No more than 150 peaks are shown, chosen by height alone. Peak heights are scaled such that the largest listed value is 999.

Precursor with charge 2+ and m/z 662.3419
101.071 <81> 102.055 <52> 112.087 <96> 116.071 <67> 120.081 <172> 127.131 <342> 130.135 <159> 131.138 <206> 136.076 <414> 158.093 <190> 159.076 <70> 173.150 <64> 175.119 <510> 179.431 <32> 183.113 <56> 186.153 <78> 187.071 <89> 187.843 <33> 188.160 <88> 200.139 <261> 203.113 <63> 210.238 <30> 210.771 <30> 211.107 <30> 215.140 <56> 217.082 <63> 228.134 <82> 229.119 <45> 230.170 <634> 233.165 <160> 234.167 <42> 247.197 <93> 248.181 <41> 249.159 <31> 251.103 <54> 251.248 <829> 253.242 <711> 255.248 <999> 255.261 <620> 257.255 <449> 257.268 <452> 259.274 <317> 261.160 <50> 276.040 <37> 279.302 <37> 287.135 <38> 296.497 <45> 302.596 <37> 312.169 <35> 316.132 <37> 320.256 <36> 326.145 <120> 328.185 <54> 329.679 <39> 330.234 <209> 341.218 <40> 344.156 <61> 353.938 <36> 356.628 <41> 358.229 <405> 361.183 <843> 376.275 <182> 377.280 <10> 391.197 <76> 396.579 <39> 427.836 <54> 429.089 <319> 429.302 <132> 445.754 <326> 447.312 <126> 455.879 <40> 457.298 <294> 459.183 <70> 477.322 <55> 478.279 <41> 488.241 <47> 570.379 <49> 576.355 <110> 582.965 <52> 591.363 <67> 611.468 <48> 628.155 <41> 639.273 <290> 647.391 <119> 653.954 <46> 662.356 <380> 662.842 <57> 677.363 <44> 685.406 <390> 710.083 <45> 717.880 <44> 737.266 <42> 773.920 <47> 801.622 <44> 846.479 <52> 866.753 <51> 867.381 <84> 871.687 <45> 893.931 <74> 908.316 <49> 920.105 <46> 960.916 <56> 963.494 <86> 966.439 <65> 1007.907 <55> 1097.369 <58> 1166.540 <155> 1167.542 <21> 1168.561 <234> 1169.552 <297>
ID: [+229.1629]-QVIDYN[+0.9840]GER
How sure: 0.99
Competing matches: none
Calculated monoisotopic mass: 1322.6669 Da
Precursor error: +1.7 ppm
Share of listed intensity explained: 36%
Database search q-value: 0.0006
Protein's organism: Cyprinodon variegatus
Observed mass: 1322.669 Da
Residues the ladder does not order: Y5-N6, G7-E8
Assigned peaks:
- y1 +R, 175.119
- y3 +GE, 361.183
- y5 +YN[+0.9840], 639.273
- y7 +ID, 867.381
- y8 +V, 966.439
- b1 +[+229.1629]-Q, 358.229
- b2 +V, 457.298
- b3 +I, 570.379
- b4 +D, 685.406
- b6 +YN[+0.9840], 963.494
- y1-NH3, 158.093
- y2-NH3, 287.135
- y3-NH3, 344.156
- y4-NH3, 459.183
- y6-NH3, 737.266
- a1, 330.234
- a2, 429.302
- int VID, 328.185
- imm. Q, 101.071
- imm. E, 102.055
- imm. R-NH3, 112.087
- imm. Y, 136.076
- whole tag, 230.170
- tag reporter, 127.131
- tag reporter, 130.135
- tag reporter, 131.138

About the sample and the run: The sample analysed here came from Cyprinodon variegatus. Sample details: run type: fraction series; material: liver; sex: male; TMT mix: 5 ethinyl estradiol 100 ng/L pools and 5 solvent control (DMSO) pools; time: 7 days exposure. The digesting enzyme was trypsin. The spectra were recorded on LTQ Orbitrap Elite.